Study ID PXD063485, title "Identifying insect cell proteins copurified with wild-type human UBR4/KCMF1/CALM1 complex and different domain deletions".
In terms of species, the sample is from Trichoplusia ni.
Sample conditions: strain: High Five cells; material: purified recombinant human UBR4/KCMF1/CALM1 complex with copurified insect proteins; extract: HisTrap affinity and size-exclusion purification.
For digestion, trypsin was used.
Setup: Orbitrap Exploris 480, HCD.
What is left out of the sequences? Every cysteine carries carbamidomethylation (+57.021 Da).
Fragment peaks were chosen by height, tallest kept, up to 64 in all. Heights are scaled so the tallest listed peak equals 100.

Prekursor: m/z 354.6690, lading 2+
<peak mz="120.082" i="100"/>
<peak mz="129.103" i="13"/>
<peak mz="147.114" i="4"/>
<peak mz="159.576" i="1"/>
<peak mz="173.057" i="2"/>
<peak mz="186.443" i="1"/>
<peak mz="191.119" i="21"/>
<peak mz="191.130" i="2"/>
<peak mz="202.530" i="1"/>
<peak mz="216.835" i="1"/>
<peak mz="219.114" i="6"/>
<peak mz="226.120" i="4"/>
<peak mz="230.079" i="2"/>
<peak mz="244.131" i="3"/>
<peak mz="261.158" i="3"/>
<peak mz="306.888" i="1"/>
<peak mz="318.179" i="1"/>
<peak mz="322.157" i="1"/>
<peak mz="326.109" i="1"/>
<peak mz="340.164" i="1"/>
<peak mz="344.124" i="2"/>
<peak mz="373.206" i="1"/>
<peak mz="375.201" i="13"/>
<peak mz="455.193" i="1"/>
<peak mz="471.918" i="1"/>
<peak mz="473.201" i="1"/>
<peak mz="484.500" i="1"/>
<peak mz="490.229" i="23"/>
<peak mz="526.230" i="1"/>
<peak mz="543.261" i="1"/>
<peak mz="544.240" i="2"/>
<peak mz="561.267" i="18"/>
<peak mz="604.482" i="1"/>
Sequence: FADGGNK
Certainty: 0.99
Formula: C30H45N9O11
Theoretical neutral mass: 707.3239 Da
Precursor mass error: -0.6 ppm
Cleavages seen: 6 of 6
Taxon: Trichoplusia ni
Measured neutral mass: 707.323 Da
Annotation: 120.08 imm F, 129.10 y_1-H2O, 147.11 y_1, 173.06 internal-DG, 191.12 a_2, 219.11 b_2, 230.08 internal-DGG, 244.13 y_2-NH3, 261.16 y_2, 318.18 y_3, 344.12 internal-DGGN, 375.20 y_4, 473.20 y_5-NH3, 490.23 y_5, 543.26 y_6-H2O, 544.24 y_6-NH3, 561.27 y_6